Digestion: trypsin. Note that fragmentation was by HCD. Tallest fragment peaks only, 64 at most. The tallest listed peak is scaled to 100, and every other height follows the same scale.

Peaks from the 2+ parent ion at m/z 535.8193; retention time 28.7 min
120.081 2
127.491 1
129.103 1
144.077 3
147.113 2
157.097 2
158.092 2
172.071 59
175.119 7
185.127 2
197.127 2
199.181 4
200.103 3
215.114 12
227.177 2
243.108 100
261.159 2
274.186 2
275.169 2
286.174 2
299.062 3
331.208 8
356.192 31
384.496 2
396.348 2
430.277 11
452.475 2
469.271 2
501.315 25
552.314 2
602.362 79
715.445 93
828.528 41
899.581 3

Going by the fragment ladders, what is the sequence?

Precursor at m/z 535.8193 and 2+, hence neutral mass 1069.624 Da.

Take water plus a proton (19.018) as the start and read the y series from the C-terminus:
y1 175.119: +156.101 = R
y2 274.186: +99.067 = V
y3 331.208: +57.022 = G
y4 430.277: +99.069 = V
y5 501.315: +71.038 = A
y6 602.362: +101.047 = T
y7 715.445: +113.083 = L/I
y8 828.528: +113.083 = L/I
From the final y ion to the whole peptide (MH+): 242.10 = a gap, perhaps N + Q

b series, reading in from the N-terminus, initial value a proton (1.007):
b2 172.071: +171.064 = a gap, perhaps G + N
b3 243.108: +71.037 = A
b4 356.192: +113.084 = L/I
b5 469.271: +113.079 = L/I

Result: [171.064 Da]ALLTAVGVR, incomplete where a mass is shown. Mass does not tell L from I, so L stands for either.

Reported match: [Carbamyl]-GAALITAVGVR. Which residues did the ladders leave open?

171.064: [Carbamyl]-GA, 171.064 by calculation
Total: 1069.624 Da calculated, 1069.624 Da from the precursor.

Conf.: 0.99
What each peak is:
m/z 129.103: internal-VG-CO
m/z 144.077: a2
m/z 157.097: internal-VG
m/z 158.092: y1-NH3
m/z 172.071: b2
m/z 175.119: y1
m/z 185.127: internal-AL
m/z 199.181: internal-LI-CO
m/z 215.114: a3
m/z 227.177: internal-LI
m/z 243.108: b3
m/z 274.186: y2
m/z 286.174: internal-ITA
m/z 331.208: y3
m/z 356.192: b4
m/z 430.277: y4
m/z 469.271: b5
m/z 501.315: y5
m/z 552.314: b6-H2O
m/z 602.362: y6
m/z 715.445: y7
m/z 828.528: y8